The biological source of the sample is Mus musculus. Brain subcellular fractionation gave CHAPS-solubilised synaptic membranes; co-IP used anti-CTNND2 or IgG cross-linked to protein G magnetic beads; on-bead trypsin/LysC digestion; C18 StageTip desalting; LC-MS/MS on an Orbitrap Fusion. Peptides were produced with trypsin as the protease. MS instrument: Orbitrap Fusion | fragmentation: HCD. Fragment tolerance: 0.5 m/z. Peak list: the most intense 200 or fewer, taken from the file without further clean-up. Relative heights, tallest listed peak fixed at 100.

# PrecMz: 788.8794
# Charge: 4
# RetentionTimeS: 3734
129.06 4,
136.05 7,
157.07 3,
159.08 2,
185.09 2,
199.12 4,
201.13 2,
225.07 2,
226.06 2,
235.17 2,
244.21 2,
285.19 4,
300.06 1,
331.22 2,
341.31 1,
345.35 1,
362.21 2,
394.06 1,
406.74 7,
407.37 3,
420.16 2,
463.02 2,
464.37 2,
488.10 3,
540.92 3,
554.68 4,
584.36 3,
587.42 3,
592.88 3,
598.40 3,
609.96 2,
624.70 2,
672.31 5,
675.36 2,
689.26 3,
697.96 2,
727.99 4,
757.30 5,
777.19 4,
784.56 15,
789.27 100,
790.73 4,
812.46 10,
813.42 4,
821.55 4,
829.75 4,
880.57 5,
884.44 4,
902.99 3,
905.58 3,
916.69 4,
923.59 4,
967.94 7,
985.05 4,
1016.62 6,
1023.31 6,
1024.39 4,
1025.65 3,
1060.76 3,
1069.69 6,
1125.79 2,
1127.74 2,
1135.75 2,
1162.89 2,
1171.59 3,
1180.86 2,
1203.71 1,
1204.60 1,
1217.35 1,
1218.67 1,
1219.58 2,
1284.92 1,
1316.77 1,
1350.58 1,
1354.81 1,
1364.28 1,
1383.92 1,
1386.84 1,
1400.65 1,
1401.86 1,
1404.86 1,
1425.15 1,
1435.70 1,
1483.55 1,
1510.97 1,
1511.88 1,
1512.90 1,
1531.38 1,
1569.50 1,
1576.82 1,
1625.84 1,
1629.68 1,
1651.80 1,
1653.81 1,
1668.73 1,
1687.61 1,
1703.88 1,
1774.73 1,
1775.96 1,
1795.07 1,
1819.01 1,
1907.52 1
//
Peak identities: y3 345.35; y5 587.42; y7 812.46; y7(2+) 406.74; y10 1218.67; y10(2+) 609.96; y13(2+) 829.75; y17(2+) 1023.31; y19(3+) 757.30; b4 488.10; b6 672.31; b8 884.44; b10(2+) 554.68; b11(2+) 598.40; b13(2+) 697.96; b17(2+) 967.94; b21(2+) 1219.58; b24(2+) 1404.86; y1-H2O 157.07; y8-H2O 923.59; precursor-H2O(4+) 784.56; immonium Y 136.05; y7 M+1 813.42
Proposed peptides:
1. TRDDALPDSHSAQTFYENYEPKEILGR: 99%
Modified residues: none
Chemical formula: C137H206N38O48
Precursor mass error: +1.2 ppm
Intensity explained: 30%
Backbone bonds with an ion: 12 of 26
From protein: Phosphorylase b kinase gamma catalytic chain, skeletal muscle/heart isoform (Phkg1, P07934)
Position in protein: 2-28
Residues the ladder does not order: T1-D4, A5-L6, P7-D8, S9-H10, A12-Q13, F15-E17, N18-E20, E23-I24, L25-R27